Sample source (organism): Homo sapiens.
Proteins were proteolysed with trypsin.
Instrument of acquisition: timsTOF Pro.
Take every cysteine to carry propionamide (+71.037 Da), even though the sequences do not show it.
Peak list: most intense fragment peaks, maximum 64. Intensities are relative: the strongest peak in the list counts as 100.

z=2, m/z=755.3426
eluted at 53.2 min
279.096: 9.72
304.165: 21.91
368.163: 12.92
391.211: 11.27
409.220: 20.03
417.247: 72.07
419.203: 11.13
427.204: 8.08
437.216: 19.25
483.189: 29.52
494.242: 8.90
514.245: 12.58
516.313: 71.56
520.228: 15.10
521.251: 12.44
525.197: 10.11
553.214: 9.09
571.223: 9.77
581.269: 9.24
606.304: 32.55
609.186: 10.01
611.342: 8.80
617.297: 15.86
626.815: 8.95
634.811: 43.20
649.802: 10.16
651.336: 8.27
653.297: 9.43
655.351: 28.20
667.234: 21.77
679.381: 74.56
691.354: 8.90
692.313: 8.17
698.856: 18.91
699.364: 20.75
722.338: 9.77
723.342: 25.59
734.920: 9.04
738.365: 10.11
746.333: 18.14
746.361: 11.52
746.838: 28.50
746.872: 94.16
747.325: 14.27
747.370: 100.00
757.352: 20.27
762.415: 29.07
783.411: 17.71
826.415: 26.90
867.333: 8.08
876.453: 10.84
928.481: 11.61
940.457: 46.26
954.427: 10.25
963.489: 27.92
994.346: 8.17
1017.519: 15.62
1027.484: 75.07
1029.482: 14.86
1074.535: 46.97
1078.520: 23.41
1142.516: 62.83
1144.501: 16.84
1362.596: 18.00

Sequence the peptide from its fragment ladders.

The precursor ion (m/z 755.3426, charge 2+) has a neutral mass of 1508.671 Da.

y ladder, starting at 19.018 for water plus a proton, read from the C-terminus:
y2 304.165: +285.147 = perhaps E + R, or V + W (order unknown)
y3 417.247: +113.082 = L/I
y4 516.313: +99.066 = V
y5 679.381: +163.068 = Y
y6 826.415: +147.034 = M(+15.99)
y7 940.457: +114.042 = N
y8 1027.484: +87.027 = S
y9 1142.516: +115.032 = D
y11 1362.596: +220.080 = perhaps G + Y (order unknown)
Step from the last y ion to MH+: 147.08 = F

We read the b series from the N-terminus, starting from a proton (1.007):
b ion 368.163: +367.156 = a gap, left open
b ion 483.189: +115.026 = D
b ion 994.346: +511.157 = a gap, left open

That gives F[220.080 Da]DSNM(ox)YVL[285.147 Da]; these steps do not settle the rest. Read L as L or I.

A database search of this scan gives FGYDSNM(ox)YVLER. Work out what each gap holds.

- GY: calculated 220.085, observed 220.080
- ER: calculated 285.144, observed 285.147
Peptide mass: 1508.661 Da (calculated).

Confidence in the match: high, 99%
Peak annotations:
279.096 → internal YD
304.165 → y2+
368.163 → b3+
417.247 → y3+
483.189 → b4+
514.245 → y8++
516.313 → y4+
653.297 → y10++
667.234 → b6-NH3+
679.381 → y5+
723.342 → parent-CH4SO++
746.333 → parent-H2O++
746.838 → parent-NH3++
762.415 → y6-CH4SO+
826.415 → y6+
876.453 → y7-CH4SO+
940.457 → y7+
963.489 → y8-CH4SO+
994.346 → b8+
1027.484 → y8+
1078.520 → y9-CH4SO+
1142.516 → y9+
1362.596 → y11+